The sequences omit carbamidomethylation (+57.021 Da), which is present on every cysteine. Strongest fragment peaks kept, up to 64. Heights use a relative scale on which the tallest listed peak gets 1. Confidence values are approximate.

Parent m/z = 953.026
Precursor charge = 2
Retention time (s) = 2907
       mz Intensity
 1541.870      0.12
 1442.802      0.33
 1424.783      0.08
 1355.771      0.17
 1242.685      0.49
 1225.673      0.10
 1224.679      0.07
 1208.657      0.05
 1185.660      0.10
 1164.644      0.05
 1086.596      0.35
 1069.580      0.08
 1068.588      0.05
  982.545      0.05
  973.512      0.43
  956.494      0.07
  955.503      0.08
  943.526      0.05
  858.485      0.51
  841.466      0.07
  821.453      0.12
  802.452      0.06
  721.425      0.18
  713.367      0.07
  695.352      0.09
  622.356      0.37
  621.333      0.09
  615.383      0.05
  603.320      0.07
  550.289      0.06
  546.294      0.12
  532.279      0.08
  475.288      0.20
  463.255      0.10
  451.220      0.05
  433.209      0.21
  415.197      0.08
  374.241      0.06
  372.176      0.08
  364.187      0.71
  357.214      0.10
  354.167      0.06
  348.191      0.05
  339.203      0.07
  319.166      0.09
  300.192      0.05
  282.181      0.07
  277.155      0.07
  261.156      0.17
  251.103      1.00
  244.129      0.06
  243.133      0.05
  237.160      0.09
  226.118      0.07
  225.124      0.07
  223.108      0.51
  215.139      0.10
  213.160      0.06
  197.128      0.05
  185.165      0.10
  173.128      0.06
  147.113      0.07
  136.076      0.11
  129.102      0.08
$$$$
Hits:
1. SYIVSLGVLN(deam)HVFTLNK [almost certain]
Chemical formula: C89H141N21O25
Calculated monoisotopic mass: 1904.0407 Da
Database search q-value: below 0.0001
Neutral mass: 1904.037 Da
Stretches of unproven order: S1-Y2
Peaks accounted for:
mz,ion
251.103,b2
364.187,b3
223.108,a2
858.485,y7
1242.685,y11
973.512,y8
622.356,y5
1086.596,y9
1442.802,y13
475.288,y4
721.425,y6
261.156,y2
1355.771,y12
1541.870,y14
136.076,imm(Y)
357.214,y3-NH3
463.255,b4
1185.660,y10
1225.673,y11-H2O M+1
215.139,internal-TL
185.165,internal-IV-CO
1424.783,y13-H2O
532.279,b5-H2O
129.102,y1-H2O
955.503,y8-H2O
956.494,y8-NH3
282.181,internal-IVS-H2O
841.466,y7-NH3
1224.679,y11-H2O
277.155,internal-YI
147.113,y1
374.241,y3
213.160,internal-IV
244.129,y2-NH3
550.289,b5
197.128,internal-TL-H2O
348.191,internal-VFT
300.192,internal-IVS
1068.588,y9-H2O

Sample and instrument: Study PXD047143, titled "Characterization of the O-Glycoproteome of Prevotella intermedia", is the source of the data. The sample comes from Prevotella intermedia ATCC 25611 = DSM 20706. Recorded for this sample: strain: ATCC 25611. Proteolytic enzyme: trypsin. Which instrument? Orbitrap Fusion Lumos.